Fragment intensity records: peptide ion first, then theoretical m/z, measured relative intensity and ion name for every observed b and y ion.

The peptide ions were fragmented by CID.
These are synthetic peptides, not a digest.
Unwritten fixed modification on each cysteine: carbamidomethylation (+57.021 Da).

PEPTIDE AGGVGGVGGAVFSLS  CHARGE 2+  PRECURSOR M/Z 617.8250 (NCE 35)
186.087	3	b3
219.134	23	y2
285.156	14	b4
306.166	18	y3
342.177	10	b5
399.199	100	b6
453.234	98	y4
498.267	63	b7
552.303	46	y5
555.289	79	b8
623.340	8	y6
680.361	13	y7
683.347	29	b10
737.383	75	y8
782.416	90	b11
836.451	17	y9
893.473	11	y10
929.484	53	b12
950.494	31	y11
1016.516	72	b13
1049.563	4	y12
1106.584	3	y13
1129.600	18	b14

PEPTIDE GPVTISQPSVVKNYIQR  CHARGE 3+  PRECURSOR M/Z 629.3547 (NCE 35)
208.634	1	y3++
254.150	5	b3
290.166	1	y4++
303.178	1	y2
347.188	1	y5++
355.198	4	b4
411.235	1	y6++
416.262	1	y3
460.769	2	y7++
468.282	9	b5
510.303	1	y8++
555.314	3	b6
579.325	2	y4
597.348	5	b12++
602.346	19	y10++
654.370	2	b13++
666.375	11	y11++
683.372	4	b7
693.368	2	y5
709.891	100	y12++
735.901	1	b14++
766.433	43	y13++
780.425	1	b8
792.443	1	b15++
816.957	96	y14++
821.463	1	y6
856.473	1	b16++
866.491	19	y15++
867.457	6	b9
920.531	1	y7
966.525	1	b10
1065.594	1	b11
1106.632	1	y9
1193.689	1	b12
1203.684	1	y10

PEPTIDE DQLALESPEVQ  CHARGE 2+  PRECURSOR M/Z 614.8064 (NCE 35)
244.093	11	b2
246.145	3	y2
357.177	5	b3
375.187	1	y3
428.214	8	b4
472.240	18	y4
541.298	28	b5
559.272	96	y5
670.341	100	b6
688.315	24	y6
757.373	18	b7
801.399	10	y7
854.425	2	b8
872.436	4	y8
983.468	13	b9
985.520	6	y9
1082.536	17	b10
1113.579	1	y10

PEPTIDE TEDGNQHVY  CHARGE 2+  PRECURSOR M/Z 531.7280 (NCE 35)
182.081	6	y1
231.098	34	b2
281.150	4	y2
346.124	9	b3
359.169	1	y6++
391.657	3	b7++
403.146	1	b4
416.683	2	y7++
418.208	10	y3
441.191	18	b8++
481.204	3	y8++
517.189	2	b5
546.267	4	y4
645.247	2	b6
660.310	4	y5
717.331	17	y6
782.306	6	b7
832.358	100	y7
881.375	9	b8
961.401	1	y8

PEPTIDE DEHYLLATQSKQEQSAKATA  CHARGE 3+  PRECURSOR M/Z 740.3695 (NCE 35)
231.140	1	y5++
245.077	1	b2
262.140	1	y3
273.103	2	b4++
382.136	26	b3
386.187	2	b6++
390.235	8	y4
403.206	1	y8++
421.706	1	b7++
461.272	5	y5
467.235	2	y9++
472.230	1	b8++
531.283	7	y10++
536.259	2	b9++
545.199	29	b4
548.304	10	y6
574.799	11	y11++
579.775	2	b10++
638.828	9	y12++
643.822	3	b11++
658.283	39	b5
676.362	11	y7
689.352	31	y13++
707.852	20	b12++
724.871	21	y14++
771.367	35	b6
772.373	46	b13++
781.413	59	y15++
805.405	12	y8
836.402	20	b14++
837.955	85	y16++
842.404	33	b7
879.918	13	b15++
915.437	35	b16++
919.486	100	y17++
933.464	13	y9
943.452	13	b8
979.484	24	b17++
1015.003	24	b18++
1052.537	1	y19++
1061.559	4	y10
1065.527	5	b19++
1071.510	9	b9
1148.591	5	y11
1158.543	8	b10
1276.649	1	y12
1286.638	5	b11
1377.697	1	y13
1414.696	1	b12
1448.734	1	y14
1543.739	1	b13
1561.818	1	y15
1671.797	1	b14
1674.902	1	y16
1758.829	1	b15
1829.866	1	b16
1837.965	1	y17

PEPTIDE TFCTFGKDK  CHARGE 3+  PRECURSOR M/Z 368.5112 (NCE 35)
147.113	2	y1
224.132	1	y4++
249.123	10	b2
262.140	1	y2
297.666	1	y5++
348.190	5	y6++
390.235	1	y3
409.154	1	b3
421.697	2	b7++
428.205	100	y7++
447.256	4	y4
479.210	4	b8++
501.739	40	y8++
510.202	1	b4
594.325	1	y5
657.270	1	b5
695.372	1	y6
714.292	1	b6
842.387	1	b7

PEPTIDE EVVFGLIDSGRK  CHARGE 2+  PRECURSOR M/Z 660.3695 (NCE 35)
229.118	13	b2
303.214	2	y2
328.187	10	b3
338.193	1	y6++
360.235	3	y3
394.735	2	y7++
423.246	10	y8++
447.267	78	y4
475.255	4	b4
496.780	53	y9++
532.277	5	b5
546.314	100	y10++
562.294	48	y5
587.317	1	b11++
595.848	10	y11++
645.361	18	b6
675.378	55	y6
758.445	9	b7
788.462	22	y7
845.484	90	y8
873.472	16	b8
960.504	1	b9
992.552	67	y9
1017.525	1	b10
1091.621	20	y10
1173.626	7	b11
1190.689	1	y11

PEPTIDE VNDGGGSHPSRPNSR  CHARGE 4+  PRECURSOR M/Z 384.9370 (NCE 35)
175.119	1	y1
210.454	1	y5+++
214.119	7	b2
237.127	1	y4++
239.465	1	y6+++
271.816	1	y7+++
315.178	1	y5++
317.502	1	y8+++
329.146	2	b3
346.513	1	y9+++
355.500	1	b11+++
358.694	1	y6++
362.654	1	b8++
365.520	3	y10+++
376.194	22	y3
403.534	26	y12+++
407.220	11	y7++
411.180	1	b9++
425.866	1	b13+++
441.876	100	y13+++
454.696	1	b10++
454.876	1	b14+++
473.247	1	y4
475.749	2	y8++
479.891	23	y14+++
519.265	1	y9++
547.776	1	y10++
576.287	2	y11++
587.242	1	b7
604.798	5	y12++
662.311	1	y13++
681.811	1	b14++
724.301	1	b8

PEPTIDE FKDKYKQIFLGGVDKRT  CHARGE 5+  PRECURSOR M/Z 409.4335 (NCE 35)
120.066	2	y1
173.768	1	y4+++
173.769	1	b4+++
196.102	1	b3++
202.634	1	y3++
225.798	1	y6+++
228.123	1	b5+++
244.805	1	y7+++
260.148	1	y4++
260.150	1	b4++
270.822	1	b6+++
276.167	2	y2
276.171	2	b2
282.500	3	y8+++
309.682	1	y5++
313.508	1	b7+++
331.522	2	y9+++
338.193	4	y6++
366.704	39	y7++
369.217	1	y10+++
391.198	100	b3
400.225	21	b9+++
404.262	2	y3
423.246	52	y8++
437.920	5	b10+++
456.927	1	b11+++
469.758	2	b7++
475.934	1	b12+++
496.780	16	y9++
508.956	2	y13+++
508.957	2	b13+++
519.289	5	y4
519.293	5	b4
526.300	12	b8++
547.300	1	b14+++
551.654	1	y14+++
553.322	1	y10++
599.835	13	b9++
617.351	1	y11++
618.357	1	y5
632.695	1	y16+++
656.377	1	b10++
675.378	1	y6
681.399	1	y12++
682.356	1	b5
713.398	1	b12++
732.400	1	y7
762.930	1	y13++
762.932	1	b13++
810.451	1	b6
845.484	1	y8
938.509	1	b7

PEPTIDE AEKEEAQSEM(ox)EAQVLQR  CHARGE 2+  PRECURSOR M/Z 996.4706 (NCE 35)
303.178	7	y2
329.182	4	b3
416.262	45	y3
458.225	22	b4
515.330	39	y4
560.277	1	y9++
575.240	1	b10++
587.267	18	b5
643.389	39	y5
658.304	27	b6
667.822	1	y11++
675.280	4	b12++
703.341	1	y12++
714.426	57	y6
739.309	1	b13++
786.363	34	b7
788.843	2	b14++
832.383	3	y14++
843.468	32	y7
845.385	2	b15++
873.395	15	b8
896.431	88	y15++
909.415	3	b16++
960.952	11	y16++
990.504	6	y8
1002.437	6	b9
1119.546	34	y9
1149.473	11	b10
1206.578	100	y10
1278.515	25	b11
1334.637	43	y11
1349.553	18	b12
1405.674	48	y12
1477.611	23	b13
1534.717	30	y13
1576.680	40	b14
1663.759	24	y14
1689.764	19	b15
1791.854	1	y15
1817.822	20	b16
1920.897	1	y16

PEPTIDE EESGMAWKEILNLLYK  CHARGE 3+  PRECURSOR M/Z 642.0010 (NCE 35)
212.134	1	y3++
259.092	2	b2
268.676	1	y4++
310.176	30	y2
325.697	1	y5++
346.124	1	b3
382.239	10	y6++
403.146	1	b4
423.260	11	y3
438.781	12	y7++
460.203	1	b8++
503.303	1	y8++
524.724	2	b9++
534.186	1	b5
536.344	10	y4
567.350	27	y9++
581.266	4	b10++
605.224	2	b6
637.808	1	b11++
650.387	42	y5
660.390	42	y10++
695.908	86	y11++
751.371	2	b13++
761.429	12	y12++
763.471	100	y6
789.939	20	y13++
791.303	6	b7
807.913	2	b14++
833.455	45	y14++
876.555	17	y7
897.977	2	y15++
919.398	1	b8
1005.598	8	y8
1048.440	1	b9
1133.693	1	y9
1161.525	1	b10

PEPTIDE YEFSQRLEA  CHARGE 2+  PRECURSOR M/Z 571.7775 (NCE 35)
219.098	3	y2
293.113	51	b2
332.182	1	y3
352.190	4	y6++
406.190	1	b6++
425.725	9	y7++
440.182	13	b3
462.732	9	b7++
488.283	12	y4
490.246	3	y8++
527.214	100	b4
527.254	100	b8++
616.341	9	y5
655.272	5	b5
703.373	27	y6
811.373	9	b6
850.442	83	y7
924.457	29	b7
979.484	4	y8
1053.500	1	b8

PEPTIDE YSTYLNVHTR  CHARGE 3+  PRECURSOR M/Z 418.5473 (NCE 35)
175.119	3	y1
207.116	1	y3++
251.103	14	b2
256.651	1	y4++
276.167	1	y2
313.672	2	y5++
352.150	1	b3
370.214	8	y6++
451.746	15	y7++
489.738	1	b8++
502.270	100	y8++
512.294	1	y4
515.214	1	b4
540.261	2	b9++
545.786	22	y9++
626.337	1	y5
628.298	1	b5
739.421	2	y6
742.341	1	b6
841.409	1	b7
902.484	1	y7
978.468	1	b8